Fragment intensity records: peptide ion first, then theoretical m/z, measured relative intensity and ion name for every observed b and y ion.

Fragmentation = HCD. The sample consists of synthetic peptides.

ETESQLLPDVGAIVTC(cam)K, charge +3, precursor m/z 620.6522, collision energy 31
147.1128 (10) "y1" / 231.0975 (5) "b2" / 307.1435 (11) "y2" / 310.6754 (1) "y5++" / 360.1401 (1) "b3" /
408.1911 (26) "y3" / 447.1722 (1) "b4" / 507.2596 (17) "y4" / 530.2788 (16) "y10++" / 575.2308 (5) "b5" /
586.8208 (1) "y11++" / 620.3436 (100) "y5" / 643.3629 (1) "y12++" / 688.3148 (16) "b6" / 691.3807 (7) "y6" /
748.4022 (21) "y7" / 801.3989 (6) "b7" / 847.4706 (7) "y8" / 898.4517 (1) "b8" / 962.4976 (5) "y9" /
1013.4786 (2) "b9" / 1059.5503 (17) "y10" / 1112.5470 (1) "b10" / 1169.5685 (1) "b11" / 1172.6344 (1) "y11" /
1240.6056 (1) "b12"

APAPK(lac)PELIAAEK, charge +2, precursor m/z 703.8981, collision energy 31
147.1128 (13) "y1" / 169.0972 (77) "b2" / 240.1343 (33) "b3" / 276.1554 (10) "y2" / 337.1870 (2) "b4" /
347.1925 (11) "y3" / 387.2238 (6) "y7++" / 418.2296 (13) "y4" / 438.7449 (2) "b8++" / 530.8055 (2) "b10++" /
531.3137 (4) "y5" / 535.8082 (9) "y9++" / 537.3031 (9) "b5" / 584.3346 (100) "y10++" / 619.8531 (13) "y11++" /
644.3978 (4) "y6" / 668.3796 (8) "y12++" / 763.3985 (2) "b7" / 870.4931 (81) "y8" / 876.4825 (5) "b8" /
989.5666 (4) "b9" / 1060.6038 (1) "b10" / 1070.6093 (6) "y9" / 1131.6409 (1) "b11" / 1167.6620 (39) "y10" /
1238.6991 (11) "y11"

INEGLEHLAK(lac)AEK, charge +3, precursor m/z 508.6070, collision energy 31
147.1128 (43) "y1" / 228.1343 (59) "b2" / 276.1554 (6) "y2" / 347.1925 (19) "y3" / 357.1768 (12) "b3" /
414.1983 (17) "b4" / 434.7480 (5) "y7++" / 489.2562 (2) "b9++" / 499.2693 (23) "y8++" / 547.3086 (19) "y4" /
555.8113 (8) "y9++" / 584.3220 (50) "y10++" / 589.3142 (5) "b10++" / 618.3457 (39) "y5" / 648.8433 (51) "y11++" /
656.3250 (5) "b6" / 705.8648 (100) "y12++" / 731.4298 (19) "y6" / 793.3839 (11) "b7" / 868.4887 (26) "y7" /
997.5313 (8) "y8" / 1167.6368 (1) "y10" / 1177.6212 (2) "b10"

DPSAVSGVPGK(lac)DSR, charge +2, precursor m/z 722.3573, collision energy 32
175.1190 (100) "y1" / 213.0870 (8) "b2" / 262.1510 (32) "y2" / 300.1190 (25) "b3" / 371.1561 (42) "b4" /
415.7220 (11) "y7++" / 444.2327 (2) "y8++" / 470.2245 (45) "b5" / 557.2566 (8) "b6" / 614.2780 (14) "b7" /
634.3155 (22) "y5" / 731.3682 (75) "y6" / 887.4581 (65) "y8" / 974.4902 (76) "y9" / 1073.5586 (62) "y10" /
1144.5957 (5) "y11" / 1231.6277 (2) "y12"

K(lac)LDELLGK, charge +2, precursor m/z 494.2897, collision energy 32
147.1128 (34) "y1" / 204.1343 (67) "y2" / 314.2074 (19) "b2" / 317.2183 (29) "y3" / 429.2344 (11) "b3" /
430.3024 (18) "y4" / 558.2770 (16) "b4" / 559.3450 (13) "y5" / 671.3610 (10) "b5" / 674.3719 (100) "y6" /
784.4451 (1) "b6" / 787.4560 (39) "y7" / 841.4666 (1) "b7"

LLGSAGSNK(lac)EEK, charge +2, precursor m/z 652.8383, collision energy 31
147.1128 (14) "y1" / 227.1754 (44) "b2" / 276.1554 (7) "y2" / 284.1969 (10) "b3" / 371.2289 (4) "b4" /
405.1980 (5) "y3" / 511.2435 (2) "y9++" / 515.2642 (3) "b10++" / 539.7542 (1) "y10++" / 596.2962 (7) "y11++" /
605.3141 (1) "y4" / 719.3570 (2) "y5" / 806.3890 (14) "y6" / 863.4105 (56) "y7" / 900.4785 (1) "b9" /
934.4476 (28) "y8" / 1021.4796 (14) "y9" / 1078.5011 (100) "y10" / 1191.5852 (15) "y11"